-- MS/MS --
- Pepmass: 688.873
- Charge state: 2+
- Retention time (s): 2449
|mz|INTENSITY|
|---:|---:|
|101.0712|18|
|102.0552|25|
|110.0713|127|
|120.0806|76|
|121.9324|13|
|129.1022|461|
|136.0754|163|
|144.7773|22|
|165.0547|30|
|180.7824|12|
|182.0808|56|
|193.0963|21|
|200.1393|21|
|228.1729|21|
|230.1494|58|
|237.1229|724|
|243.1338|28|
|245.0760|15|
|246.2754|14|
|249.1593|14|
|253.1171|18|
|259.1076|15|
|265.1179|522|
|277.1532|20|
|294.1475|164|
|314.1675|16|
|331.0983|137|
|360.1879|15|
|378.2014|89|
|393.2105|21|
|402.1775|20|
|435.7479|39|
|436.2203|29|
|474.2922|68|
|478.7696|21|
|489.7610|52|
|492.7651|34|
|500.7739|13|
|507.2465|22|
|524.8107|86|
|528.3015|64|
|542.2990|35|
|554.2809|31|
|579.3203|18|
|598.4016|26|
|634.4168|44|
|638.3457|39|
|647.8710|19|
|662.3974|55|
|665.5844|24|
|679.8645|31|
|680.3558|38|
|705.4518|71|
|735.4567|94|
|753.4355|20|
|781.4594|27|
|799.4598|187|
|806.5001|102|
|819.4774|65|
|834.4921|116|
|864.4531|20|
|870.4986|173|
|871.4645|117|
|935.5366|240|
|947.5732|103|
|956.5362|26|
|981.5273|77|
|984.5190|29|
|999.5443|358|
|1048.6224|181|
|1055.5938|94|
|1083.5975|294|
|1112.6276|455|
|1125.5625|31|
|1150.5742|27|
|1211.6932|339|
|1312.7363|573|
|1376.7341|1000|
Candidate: TYLEAHRIVKM(ox)
Estimated confidence: 99%
Alternatives: none found
Modifications: oxidation on M11
Formula: C61H101N17O17S
Calculated mass: 1375.7282 Da
Cleavages seen: 10 of 10
Source protein: DNA replication licensing factor MCM7 (MCM7, P33993)
Residues: 296-306
Protein's organism: Homo sapiens
Residues the ladder does not order: none
Fragment ions: parent at 1376.7341 | a2 at 237.1229 | b2 at 265.1179 | y9 at 1112.6276 | y8 at 999.5443 | b10 at 1211.6932 | b9 at 1083.5975 | y8-CH4SO at 935.5366 | y6 at 799.4598 | y9-CH4SO at 1048.6224 | y7 at 870.4986 | y2 at 294.1475 | imm(Y) at 136.0754 | imm(H) at 110.0713 | y7-CH4SO at 806.5001 | y6-CH4SO at 735.4567 | a9 at 1055.5938 | b3 at 378.2014 | y8-H2O at 981.5273 | y2-CH4SO at 230.1494 | y5 at 662.3974 | y10++ at 638.3457 | y7++ at 435.7479 | parent-NH3++ at 680.3558 | b9++ at 542.2990 | b8++ at 492.7651 | parent-H2O++ at 679.8645 | b7++ at 436.2203 | b8 at 984.5190 | internal LE at 243.1338 | y5-CH4SO at 598.4016 | imm(E) at 102.0552 | b4 at 507.2465 | y3 at 393.2105 | internal YL at 277.1532 | internal LEA at 314.1675 | b3-H2O at 360.1879 | internal YL-CO at 249.1593

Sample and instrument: In terms of species, the sample is from Homo sapiens. Sample details: extract: MHC class I immunoprecipitated peptides. Digestion enzyme: none used. Instrument used: orbitrap.